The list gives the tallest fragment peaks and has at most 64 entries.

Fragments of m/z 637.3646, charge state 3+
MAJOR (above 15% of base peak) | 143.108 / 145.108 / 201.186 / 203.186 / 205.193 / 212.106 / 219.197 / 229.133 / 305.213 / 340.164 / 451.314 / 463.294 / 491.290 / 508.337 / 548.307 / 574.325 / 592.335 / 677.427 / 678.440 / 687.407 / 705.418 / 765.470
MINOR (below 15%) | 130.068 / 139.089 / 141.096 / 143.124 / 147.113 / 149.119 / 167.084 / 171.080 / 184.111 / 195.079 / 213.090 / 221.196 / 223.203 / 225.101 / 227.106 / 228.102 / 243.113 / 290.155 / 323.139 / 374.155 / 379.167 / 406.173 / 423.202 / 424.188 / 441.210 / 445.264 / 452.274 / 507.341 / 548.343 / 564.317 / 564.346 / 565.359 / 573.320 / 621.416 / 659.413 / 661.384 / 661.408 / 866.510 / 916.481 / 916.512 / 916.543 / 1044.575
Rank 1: [+304.2054]-WTLPNQTSGLGK[+304.2054] - 99%
Chemical formula: C72[13C]14H140N22[15N]2O24
Precursor mass error: -8.5 ppm
Matched intensity: 56%
Bonds covered: 10 of 11
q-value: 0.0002
Protein: Villin-1 (VIL1, A0ABI7YPH3)
Location: 349-360
Organism: Felis catus
Measured neutral mass: 1909.072 Da
Order taken from the database: P4-N5
Marked peaks: 508.337 y2; 705.418 b3; 574.325 b2-H2O; 592.335 b2; 491.290 b1; 687.407 b3-H2O; 678.440 y4; 765.470 y5; 451.314 y1; 677.427 a3; 305.213 intact tag; 463.294 a1; 866.510 y6; 621.416 y3; 916.512 b5; 661.408 y4-NH3; 1044.575 b6; 564.346 a2

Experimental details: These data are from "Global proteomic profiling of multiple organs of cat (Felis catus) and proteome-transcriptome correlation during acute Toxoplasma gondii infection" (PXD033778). Sample origin: Felis catus. Sample conditions: time: 7 days post-infection. The peptides come from proteins digested with trypsin. The mass spectrometer used for acquisition was TripleTOF 5600.